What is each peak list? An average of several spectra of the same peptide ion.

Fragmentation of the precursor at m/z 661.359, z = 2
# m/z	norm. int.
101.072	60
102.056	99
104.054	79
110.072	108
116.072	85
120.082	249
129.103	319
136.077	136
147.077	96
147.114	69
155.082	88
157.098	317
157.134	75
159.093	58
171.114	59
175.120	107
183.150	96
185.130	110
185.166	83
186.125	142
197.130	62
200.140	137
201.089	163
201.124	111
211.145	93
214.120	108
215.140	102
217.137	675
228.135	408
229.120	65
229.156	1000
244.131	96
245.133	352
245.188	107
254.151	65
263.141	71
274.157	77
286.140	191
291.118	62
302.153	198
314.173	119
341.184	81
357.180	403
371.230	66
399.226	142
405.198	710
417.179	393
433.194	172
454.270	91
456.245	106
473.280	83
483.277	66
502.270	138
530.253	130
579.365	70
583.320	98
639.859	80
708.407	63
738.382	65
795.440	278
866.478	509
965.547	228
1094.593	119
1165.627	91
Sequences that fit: {"[+43.0058]-LAEVASEYLRK": 0.99}
Modified residues: carbamylation on the N-terminus; Molecular formula: C58H96N16O19; Theoretical neutral mass: 1320.7038 Da; Order not shown by the fragments: Y8-R10
Explained peaks:
* 102.056 = imm E
* 129.103 = a1
* 136.077 = imm Y
* 147.114 = y1
* 157.098 = b1
* 200.140 = a2
* 228.135 = b2
* 357.180 = b3
* 456.245 = b4
* 483.277 = y8++
* 579.365 = y4
* 583.320 = y10++
* 708.407 = y5
* 795.440 = y6
* 866.478 = y7
* 965.547 = y8
* 1094.593 = y9
* 1165.627 = y10

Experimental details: The origin of the sample is Escherichia coli. The technique used to fragment the peptides was HCD.